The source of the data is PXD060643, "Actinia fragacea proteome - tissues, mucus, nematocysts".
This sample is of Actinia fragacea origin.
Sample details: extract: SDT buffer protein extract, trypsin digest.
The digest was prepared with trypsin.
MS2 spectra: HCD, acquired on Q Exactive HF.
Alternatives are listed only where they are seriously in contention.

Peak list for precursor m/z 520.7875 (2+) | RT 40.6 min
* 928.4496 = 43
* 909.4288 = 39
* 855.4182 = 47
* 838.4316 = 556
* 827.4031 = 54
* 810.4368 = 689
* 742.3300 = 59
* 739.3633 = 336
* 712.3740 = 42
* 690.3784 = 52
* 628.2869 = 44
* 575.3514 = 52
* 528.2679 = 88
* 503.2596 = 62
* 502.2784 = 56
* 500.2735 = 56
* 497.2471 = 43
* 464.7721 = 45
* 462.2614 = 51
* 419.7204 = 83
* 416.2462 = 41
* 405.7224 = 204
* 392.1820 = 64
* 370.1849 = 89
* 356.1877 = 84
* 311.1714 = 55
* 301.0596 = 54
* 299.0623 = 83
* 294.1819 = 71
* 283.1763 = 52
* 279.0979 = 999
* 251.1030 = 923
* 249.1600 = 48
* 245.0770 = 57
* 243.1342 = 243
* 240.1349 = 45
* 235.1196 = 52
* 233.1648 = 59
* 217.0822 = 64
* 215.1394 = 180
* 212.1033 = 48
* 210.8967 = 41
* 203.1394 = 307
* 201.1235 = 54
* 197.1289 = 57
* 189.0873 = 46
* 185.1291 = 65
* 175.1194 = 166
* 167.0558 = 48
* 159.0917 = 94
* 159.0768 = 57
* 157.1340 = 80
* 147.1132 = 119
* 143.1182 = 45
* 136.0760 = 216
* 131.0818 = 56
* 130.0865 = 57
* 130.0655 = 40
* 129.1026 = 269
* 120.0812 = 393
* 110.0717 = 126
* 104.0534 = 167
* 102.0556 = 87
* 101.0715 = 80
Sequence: GRQWPGGVLA - low
Neutral mass: 1039.560 Da
Fragment ions: 810.4368: a8, 838.4316: b8, 739.3633: b7, 203.1394: y2, 159.0917: Imm-W, 370.1849: b7^2, 528.2679: b4, 419.7204: b8^2, 101.0715: Imm-Q, 185.1291: y2-18, 500.2735: a4, 416.2462: y5